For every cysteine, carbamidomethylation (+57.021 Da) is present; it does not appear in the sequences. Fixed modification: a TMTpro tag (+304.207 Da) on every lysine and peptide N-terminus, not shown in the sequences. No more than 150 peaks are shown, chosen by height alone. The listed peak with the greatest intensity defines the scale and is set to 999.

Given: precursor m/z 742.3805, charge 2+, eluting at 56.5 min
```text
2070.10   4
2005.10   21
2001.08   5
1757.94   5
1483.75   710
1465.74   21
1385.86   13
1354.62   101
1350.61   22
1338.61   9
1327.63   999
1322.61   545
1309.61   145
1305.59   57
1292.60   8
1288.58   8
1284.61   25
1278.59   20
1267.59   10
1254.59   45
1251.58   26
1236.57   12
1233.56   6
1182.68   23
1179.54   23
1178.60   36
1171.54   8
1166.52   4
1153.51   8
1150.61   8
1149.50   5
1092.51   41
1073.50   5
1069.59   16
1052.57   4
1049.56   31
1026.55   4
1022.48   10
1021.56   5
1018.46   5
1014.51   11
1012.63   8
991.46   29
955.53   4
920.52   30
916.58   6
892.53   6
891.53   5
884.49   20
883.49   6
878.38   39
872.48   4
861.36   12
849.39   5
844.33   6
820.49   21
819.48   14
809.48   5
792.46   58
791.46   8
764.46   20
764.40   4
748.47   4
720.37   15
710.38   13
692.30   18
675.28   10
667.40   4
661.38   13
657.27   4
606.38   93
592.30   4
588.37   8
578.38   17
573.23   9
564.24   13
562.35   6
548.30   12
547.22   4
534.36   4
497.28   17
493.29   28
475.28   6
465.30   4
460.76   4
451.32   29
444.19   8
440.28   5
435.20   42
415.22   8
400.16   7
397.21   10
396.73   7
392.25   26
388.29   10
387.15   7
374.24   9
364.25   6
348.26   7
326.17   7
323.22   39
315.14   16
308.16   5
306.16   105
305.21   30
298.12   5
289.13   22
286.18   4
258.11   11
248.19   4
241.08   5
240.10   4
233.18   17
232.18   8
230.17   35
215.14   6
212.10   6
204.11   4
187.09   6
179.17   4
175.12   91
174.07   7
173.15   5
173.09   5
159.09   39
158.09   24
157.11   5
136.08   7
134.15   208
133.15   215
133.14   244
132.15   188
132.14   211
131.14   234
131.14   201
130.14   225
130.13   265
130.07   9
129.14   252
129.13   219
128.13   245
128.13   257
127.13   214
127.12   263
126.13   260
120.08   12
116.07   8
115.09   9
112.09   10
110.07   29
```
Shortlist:
- STLWQEEMR	99%
Modified residues: only the fixed ones; Chemical formula: C58[13C]7H103N15[15N]2O20S; Calculated monoisotopic mass: 1482.7462 Da; Precursor mass error: +0.2 ppm; Intensity explained: 66%; Bond coverage: 8 of 8; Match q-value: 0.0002; Organism: Rattus norvegicus
Interpreted peaks: 112.09 = immonium R-NH3; 126.13 = reporter; 127.12 = reporter; 127.13 = reporter; 128.13 = reporter; 128.13 = reporter; 129.13 = reporter; 129.14 = reporter; 130.13 = reporter; 130.14 = reporter; 131.14 = reporter; 131.14 = reporter; 132.14 = reporter; 132.15 = reporter; 133.14 = reporter; 133.15 = reporter; 134.15 = reporter; 157.11 = y1-H2O; 158.09 = y1-NH3; 159.09 = immonium W; 175.12 = y1; 289.13 = y2-NH3; 305.21 = cleaved tag; 306.16 = y2; 364.25 = a1; 387.15 = internal QEE; 392.25 = b1; 435.20 = y3; 444.19 = internal WQE; 465.30 = a2; 475.28 = b2-H2O; 493.29 = b2; 547.22 = y4-NH3; 564.24 = y4; 573.23 = internal WQEE; 578.38 = a3; 588.37 = b3-H2O; 606.38 = b3; 675.28 = y5-NH3; 692.30 = y5; 764.46 = a4; 792.46 = b4; 861.36 = y6-NH3; 878.38 = y6; 892.53 = a5; 920.52 = b5; 991.46 = y7; 1021.56 = a6; 1049.56 = b6; 1092.51 = y8; 1150.61 = a7; 1178.60 = b7; 1483.75 = precursor

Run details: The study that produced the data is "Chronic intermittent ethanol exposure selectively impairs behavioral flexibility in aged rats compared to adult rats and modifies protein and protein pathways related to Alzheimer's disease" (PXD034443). The sample comes from Rattus norvegicus. Recorded for this sample: material: hippocampus; time: young adult (8 weeks old at start); tmt mix: ethanol gavage and water gavage rats; fraction: 22. The proteins were cleaved with trypsin. The measurements were made on Q Exactive HF.